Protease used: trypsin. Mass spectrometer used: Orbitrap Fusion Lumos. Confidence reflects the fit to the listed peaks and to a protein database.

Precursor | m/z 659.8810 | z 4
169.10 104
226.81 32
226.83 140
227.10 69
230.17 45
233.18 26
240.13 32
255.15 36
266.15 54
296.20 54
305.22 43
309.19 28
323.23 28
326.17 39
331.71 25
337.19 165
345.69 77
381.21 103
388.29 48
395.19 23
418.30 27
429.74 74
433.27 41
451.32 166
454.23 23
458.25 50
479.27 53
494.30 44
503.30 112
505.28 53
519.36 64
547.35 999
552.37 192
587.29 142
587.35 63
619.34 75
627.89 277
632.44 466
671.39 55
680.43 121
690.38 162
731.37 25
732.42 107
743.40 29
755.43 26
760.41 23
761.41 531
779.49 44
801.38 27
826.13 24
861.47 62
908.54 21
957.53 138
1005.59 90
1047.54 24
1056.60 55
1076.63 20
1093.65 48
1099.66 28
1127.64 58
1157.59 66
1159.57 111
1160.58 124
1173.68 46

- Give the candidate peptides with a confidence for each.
    [TMTpro]-QGEAAPVVAPAPAPAPEVQTK[TMTpro] 90%

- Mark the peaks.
  451.32: y1 +K[TMTpro] | 552.37: y2 +T | 680.43: y3 +Q | 779.49: y4 +V | 908.54: y5 +E | 1005.59: y6 +P | 503.30: y6++ | 1076.63: y7 +A | 1173.68: y8 +P | 587.35: y8++ | 671.39: y10++ +PA | 755.43: y12++ +PA | 433.27: b1 +[TMTpro]-Q | 619.34: b3 +GE | 690.38: b4 +A | 761.41: b5 +A | 957.53: b7 +PV | 1056.60: b8 +V | 1127.64: b9 +A | 331.71: y3-H2O++ | 494.30: y6-H2O++ | 743.40: b5-H2O | 240.13: AAP internal | 266.15: PAP internal | 296.20: PVV internal | 326.17: PEV internal | 337.19: APAP internal | 395.19: PAPE internal | 454.23: PEVQ internal | 505.28: PAPAPA internal | 305.22: intact tag

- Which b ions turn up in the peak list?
  b1, b3, b4, b5, b7, b8 and b9.